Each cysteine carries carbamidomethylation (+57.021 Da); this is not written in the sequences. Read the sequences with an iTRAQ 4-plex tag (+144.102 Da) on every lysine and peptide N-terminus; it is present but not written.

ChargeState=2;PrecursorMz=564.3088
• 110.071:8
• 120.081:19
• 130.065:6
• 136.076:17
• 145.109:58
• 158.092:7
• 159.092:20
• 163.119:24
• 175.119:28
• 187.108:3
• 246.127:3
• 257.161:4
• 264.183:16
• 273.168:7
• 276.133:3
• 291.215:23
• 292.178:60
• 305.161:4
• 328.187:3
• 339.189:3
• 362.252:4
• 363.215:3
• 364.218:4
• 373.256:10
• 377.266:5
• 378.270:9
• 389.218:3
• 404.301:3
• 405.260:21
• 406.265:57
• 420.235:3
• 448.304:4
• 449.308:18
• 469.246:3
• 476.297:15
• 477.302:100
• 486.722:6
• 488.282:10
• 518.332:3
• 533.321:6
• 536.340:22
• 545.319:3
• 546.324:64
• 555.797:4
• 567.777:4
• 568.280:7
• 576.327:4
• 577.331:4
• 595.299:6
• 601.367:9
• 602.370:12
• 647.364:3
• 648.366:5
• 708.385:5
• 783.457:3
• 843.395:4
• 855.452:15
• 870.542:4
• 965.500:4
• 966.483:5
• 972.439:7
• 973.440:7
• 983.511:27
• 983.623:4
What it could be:
- QFLWSFR: 85%
Chemical formula: C53[13C]3H78N13[15N]O11 | Calculated mass: 1126.6045 Da | Error: -1.3 ppm | Share of listed intensity explained: 22% | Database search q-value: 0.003 | Residues the ladder does not order: W4-F6
Fragment matches: 145.109 [intact tag]; 175.119 [y1]; 159.092 [imm. W]; 120.081 [imm. F]; 855.452 [y6]; 273.168 [b1]; 158.092 [y1-17]; 533.321 [b3]; 595.299 [y4]; 708.385 [y5]; 555.797 [precursor-17^2]; 305.161 [y2-17]; 420.235 [b2]

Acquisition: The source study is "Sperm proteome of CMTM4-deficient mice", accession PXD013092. The origin of the sample is Mus musculus. Proteolysis: trypsin. Acquisition instrument: Q Exactive.